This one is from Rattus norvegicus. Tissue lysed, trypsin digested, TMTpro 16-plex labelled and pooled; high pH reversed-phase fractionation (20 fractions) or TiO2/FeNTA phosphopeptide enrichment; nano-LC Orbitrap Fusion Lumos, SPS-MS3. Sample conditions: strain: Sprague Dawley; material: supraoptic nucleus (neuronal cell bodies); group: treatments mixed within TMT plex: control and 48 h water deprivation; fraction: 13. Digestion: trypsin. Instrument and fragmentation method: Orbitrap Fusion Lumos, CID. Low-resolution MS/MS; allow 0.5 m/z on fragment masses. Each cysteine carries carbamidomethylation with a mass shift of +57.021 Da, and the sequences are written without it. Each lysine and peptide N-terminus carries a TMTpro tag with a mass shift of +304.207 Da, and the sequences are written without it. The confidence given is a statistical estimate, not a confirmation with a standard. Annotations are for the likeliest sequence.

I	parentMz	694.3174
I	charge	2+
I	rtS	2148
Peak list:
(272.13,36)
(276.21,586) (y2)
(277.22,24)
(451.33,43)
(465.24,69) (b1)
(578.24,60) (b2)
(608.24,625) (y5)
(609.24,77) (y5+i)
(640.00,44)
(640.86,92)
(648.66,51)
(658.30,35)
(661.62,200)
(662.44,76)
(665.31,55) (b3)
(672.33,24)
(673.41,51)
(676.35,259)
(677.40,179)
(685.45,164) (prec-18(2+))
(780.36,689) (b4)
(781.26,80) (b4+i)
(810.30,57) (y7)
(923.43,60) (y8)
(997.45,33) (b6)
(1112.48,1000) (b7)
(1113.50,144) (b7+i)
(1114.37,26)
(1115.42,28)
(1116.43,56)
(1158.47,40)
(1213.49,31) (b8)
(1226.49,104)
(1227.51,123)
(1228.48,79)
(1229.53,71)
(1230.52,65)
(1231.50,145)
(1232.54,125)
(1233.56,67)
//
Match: CLSDGCDTR
Probability correct: 99%
Modified residues: only the fixed ones; Molecular formula: C47[13C]7H91N15[15N]2O21S2; Error: +0.7 ppm; Bonds covered: 7 of 8; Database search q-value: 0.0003; Neutral mass: 1386.620 Da; Order not shown by the fragments: G5-C6